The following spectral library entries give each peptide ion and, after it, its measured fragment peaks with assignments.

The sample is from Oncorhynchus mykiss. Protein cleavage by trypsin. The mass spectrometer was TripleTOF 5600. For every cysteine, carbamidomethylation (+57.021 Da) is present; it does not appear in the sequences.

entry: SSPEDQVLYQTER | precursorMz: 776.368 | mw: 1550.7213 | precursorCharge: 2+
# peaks
212.108 : 85
212.135 : 85
216.102 : 85
227.106 : 297
244.086 : 127
258.151 : 85
275.206 : 85
280.126 : 85
342.136 : 259
343.155 : 169
359.164 : 157
401.145 : 127
405.204 : 197 = y(3)
426.194 : 127
444.194 : 127
470.187 : 601 = int PEDQ
471.231 : 87
514.269 : 127
524.227 : 129
533.266 : 171 = y(4)
534.268 : 299
541.250 : 169
680.829 : 142 = y(11)-NH3^2
689.326 : 127 = y(11)^2
696.337 : 643 = y(5)
697.323 : 470
702.312 : 127
725.321 : 256 = b(7)-H2O
726.301 : 127 = b(7)-NH3
755.330 : 296
768.352 : 171
801.403 : 127
809.419 : 999 = y(6)
811.399 : 212
833.343 : 174
908.480 : 425 = y(7)
909.504 : 339
996.430 : 212
1000.444 : 129
1019.499 : 127 = y(8)-NH3
1036.513 : 127
1037.533 : 381
1093.468 : 129
1134.576 : 214
1135.528 : 171
1151.568 : 517 = y(9)
1152.537 : 470
1152.622 : 130
1174.624 : 87
1216.552 : 87
1263.594 : 95 = y(10)-NH3
1280.589 : 169 = y(10)
1281.627 : 343
1307.563 : 85
1377.589 : 85
1378.669 : 87
1378.676 : 733
1471.636 : 45
Confidence: 0.99

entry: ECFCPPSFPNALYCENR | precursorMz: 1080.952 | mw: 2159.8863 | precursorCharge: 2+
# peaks
212.105 : 42
262.083 : 42 = a(2)
264.134 : 84
272.072 : 84 = b(2)-H2O
272.138 : 84 = y(2)-NH3
273.060 : 84
280.112 : 63
282.138 : 63
283.132 : 63
289.159 : 63 = y(2)
290.081 : 233 = b(2)
304.160 : 84
347.150 : 126
383.195 : 63
391.136 : 63
401.215 : 126
411.198 : 63
419.142 : 84 = b(3)-H2O
429.233 : 85
436.165 : 63
437.148 : 43 = b(3)
440.148 : 42
454.191 : 84
497.212 : 42
498.230 : 42
525.279 : 63
543.200 : 42
570.216 : 42
578.221 : 105
597.226 : 63
640.299 : 63
676.346 : 42
680.291 : 42
683.341 : 42
711.332 : 63
716.226 : 42
734.336 : 63 = y(12)^2
741.296 : 103 = y(5)
790.289 : 42
854.376 : 126 = y(6)
878.338 : 42
890.420 : 42
925.461 : 84
931.349 : 42
935.362 : 42
959.500 : 42
1025.391 : 42 = b(8)
1036.463 : 42
1045.539 : 42
1119.498 : 105 = y(9)-NH3
1120.535 : 42
1136.514 : 999 = y(9)
1265.602 : 42
1277.548 : 42
1283.578 : 335 = y(10)
1284.644 : 42
1352.613 : 42 = y(11)-H2O
1353.580 : 42 = y(11)-NH3
1370.634 : 147
1371.619 : 84
1387.622 : 42
1467.663 : 555 = y(12)
1468.630 : 154
1564.732 : 385 = y(13)
Confidence: 0.99

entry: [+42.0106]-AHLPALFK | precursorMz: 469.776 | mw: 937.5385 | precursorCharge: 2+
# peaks
207.126 : 14
209.113 : 12
223.117 : 45 = a(2)
223.158 : 73
231.148 : 11
233.103 : 32 = b(2)-H2O
251.114 : 757 = b(2)
254.190 : 11
261.156 : 15
276.169 : 30 = y(2)-H2O
282.181 : 148 = int LPA
294.181 : 182 = y(2)
336.202 : 69 = a(3)
346.180 : 12
364.198 : 464 = b(3)
395.271 : 30
401.255 : 66
407.268 : 49 = y(3)
413.253 : 159 = y(7)^2
419.229 : 22
429.251 : 73 = int PALF
447.261 : 11
448.771 : 11
460.770 : 67 = precursor-H2O^2
461.262 : 50 = precursor-NH3^2
478.300 : 24 = y(4)
504.288 : 13 = a(5)
514.279 : 26 = b(5)-H2O
514.344 : 15
532.284 : 289 = b(5)
533.311 : 25
542.321 : 20
575.355 : 681 = y(5)
617.382 : 42
627.354 : 15 = b(6)-H2O
645.370 : 167 = b(6)
663.367 : 11
670.438 : 17
679.390 : 22
688.435 : 414 = y(6)
764.461 : 18
774.435 : 11 = b(7)-H2O
792.441 : 52 = b(7)
810.448 : 15
825.496 : 26 = y(7)
938.544 : 999 = precursor
Confidence: 0.99

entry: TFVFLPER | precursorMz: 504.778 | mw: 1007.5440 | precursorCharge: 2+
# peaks
201.124 : 29
203.126 : 19
207.112 : 19
219.148 : 106 = int FV-CO
221.128 : 756 = a(2)
226.161 : 29
247.146 : 67 = int FV
249.123 : 408 = b(2)
283.044 : 29
330.179 : 38 = b(3)-H2O
348.190 : 97 = b(3)
384.187 : 150 = y(3)-NH3
400.987 : 48
401.215 : 143 = y(3)
459.290 : 38
496.277 : 18
514.297 : 244 = y(4)
548.314 : 29
661.371 : 824 = y(5)
662.388 : 125
664.360 : 19
743.456 : 48
748.433 : 96
760.439 : 999 = y(6)
781.359 : 29
782.362 : 79
895.443 : 29
900.521 : 65
901.531 : 81
907.456 : 19
962.520 : 19
990.555 : 36
1004.534 : 20
1013.534 : 19
1213.705 : 58
1427.554 : 10
Confidence: 0.99

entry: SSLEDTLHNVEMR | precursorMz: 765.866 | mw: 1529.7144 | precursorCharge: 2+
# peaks
215.136 : 181
235.088 : 90
235.115 : 181
243.137 : 181
246.185 : 181
257.129 : 185
258.178 : 181
270.145 : 362 = b(3)-H2O
306.167 : 366
389.212 : 185
417.201 : 181 = b(4)
435.201 : 240 = y(3)
438.216 : 181
442.271 : 181
474.224 : 181
478.238 : 181
480.237 : 181
483.218 : 271
532.231 : 271 = b(5)
534.234 : 181
534.284 : 457
558.253 : 272
597.262 : 271
644.864 : 271
648.295 : 271
648.340 : 367
698.314 : 271
736.317 : 276
756.855 : 271 = precursor-H2O^2
768.349 : 271 = y(6)-NH3
785.388 : 999
804.422 : 181
811.357 : 181
898.458 : 452 = y(7)
984.920 : 181
999.491 : 389 = y(8)
999.566 : 181
1000.551 : 181
1054.459 : 90
1054.510 : 90
1086.533 : 181
1114.535 : 362 = y(9)
1128.488 : 181
1166.475 : 181
1193.571 : 181
1226.539 : 90 = y(10)-NH3
1226.599 : 90
1243.579 : 637 = y(10)
1288.675 : 181
1307.531 : 181
1356.676 : 271 = y(11)
1489.202 : 96
Confidence: 0.99

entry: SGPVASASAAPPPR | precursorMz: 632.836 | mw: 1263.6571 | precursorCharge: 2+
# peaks
212.134 : 11
215.105 : 11
219.140 : 11
223.158 : 17
224.098 : 11
224.123 : 11
226.150 : 11
229.091 : 11
234.141 : 11
242.111 : 100 = b(3)
251.151 : 17
254.153 : 39
268.127 : 28
268.167 : 44 = int PVA
269.175 : 17
272.172 : 34 = y(2)
309.183 : 28
313.185 : 106 = a(4)
315.128 : 22
323.167 : 39 = b(4)-H2O
339.206 : 55
341.183 : 69 = b(4)
352.202 : 44 = y(3)-NH3
366.223 : 34
367.198 : 61
369.222 : 68 = y(3)
384.216 : 28
394.209 : 73 = b(5)-H2O
406.240 : 30
412.214 : 117 = b(5)
449.246 : 80 = y(4)-NH3
463.228 : 44
464.225 : 31
466.280 : 601 = y(4)
481.244 : 28 = b(6)-H2O
534.275 : 28
537.315 : 210 = y(5)
552.281 : 72 = b(7)-H2O
560.800 : 50 = y(12)^2
570.287 : 28 = b(7)
608.358 : 191 = y(6)
623.832 : 28 = precursor-H2O^2
624.315 : 50 = precursor-NH3^2
624.809 : 33
665.339 : 29
695.382 : 376 = y(7)
710.357 : 33 = b(9)-H2O
766.421 : 269 = y(8)
767.437 : 34
781.395 : 84 = b(10)-H2O
799.404 : 79 = b(10)
822.333 : 28
835.430 : 45 = y(9)-H2O
851.898 : 17
853.452 : 999 = y(9)
868.429 : 22
906.462 : 33 = y(10)-H2O
924.487 : 619 = y(10)
1000.517 : 17
1005.539 : 11 = y(11)-H2O
1013.486 : 16
1023.540 : 90 = y(11)
1036.503 : 50
1627.653 : 22
Confidence: 0.99